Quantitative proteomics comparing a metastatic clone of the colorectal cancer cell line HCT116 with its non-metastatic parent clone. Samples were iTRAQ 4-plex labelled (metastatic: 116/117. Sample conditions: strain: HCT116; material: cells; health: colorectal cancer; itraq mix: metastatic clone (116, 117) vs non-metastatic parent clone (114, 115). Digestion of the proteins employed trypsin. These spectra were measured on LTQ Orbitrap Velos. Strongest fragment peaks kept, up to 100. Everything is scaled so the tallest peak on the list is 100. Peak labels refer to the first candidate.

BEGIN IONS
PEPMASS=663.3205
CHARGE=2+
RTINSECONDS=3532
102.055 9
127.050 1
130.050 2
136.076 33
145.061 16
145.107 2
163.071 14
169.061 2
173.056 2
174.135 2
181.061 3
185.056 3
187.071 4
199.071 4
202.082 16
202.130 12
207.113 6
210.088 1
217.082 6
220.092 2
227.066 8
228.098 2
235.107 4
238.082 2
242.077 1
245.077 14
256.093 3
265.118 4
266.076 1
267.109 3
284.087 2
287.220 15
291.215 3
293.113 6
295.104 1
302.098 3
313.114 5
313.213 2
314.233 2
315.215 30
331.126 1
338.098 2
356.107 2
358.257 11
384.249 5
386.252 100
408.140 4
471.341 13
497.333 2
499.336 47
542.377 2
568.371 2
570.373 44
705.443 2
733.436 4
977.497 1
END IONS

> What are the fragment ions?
[(163.071, "y2 +SG"), (220.092, "y3 +G"), (202.130, "b1 +[+144.1021]-G"), (315.215, "b2 +I"), (386.252, "b3 +A"), (499.336, "b4 +I"), (570.373, "b5 +A"), (733.436, "b6 +Y"), (977.497, "b8 +ED"), (145.061, "y2-H2O"), (202.082, "y3-H2O"), (331.126, "y4-H2O"), (174.135, "a1"), (287.220, "a2"), (358.257, "a3"), (471.341, "a4"), (542.377, "a5"), (705.443, "a6"), (169.061, "internal EG-H2O"), (187.071, "internal EG"), (207.113, "internal AY-CO"), (217.082, "internal ED-CO"), (227.066, "internal ED-H2O"), (235.107, "internal AY"), (245.077, "internal ED"), (265.118, "internal YE-CO"), (284.087, "internal DEG-H2O"), (293.113, "internal YE"), (302.098, "internal DEG"), (408.140, "internal YED"), (102.055, "immonium E"), (136.076, "immonium Y")]

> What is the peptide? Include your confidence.
[+144.1021]-GIAIAYEDEGSG (99%)

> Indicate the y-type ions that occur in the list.
y2 and y3.

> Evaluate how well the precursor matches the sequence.
The theoretical m/z is 663.3207, which gives an error of -0.3 ppm.

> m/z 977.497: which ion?
At m/z 977.497: b8, corresponding to the first 8 residues (GIAIAYED), charge 1+.

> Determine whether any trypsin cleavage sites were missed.
Zero.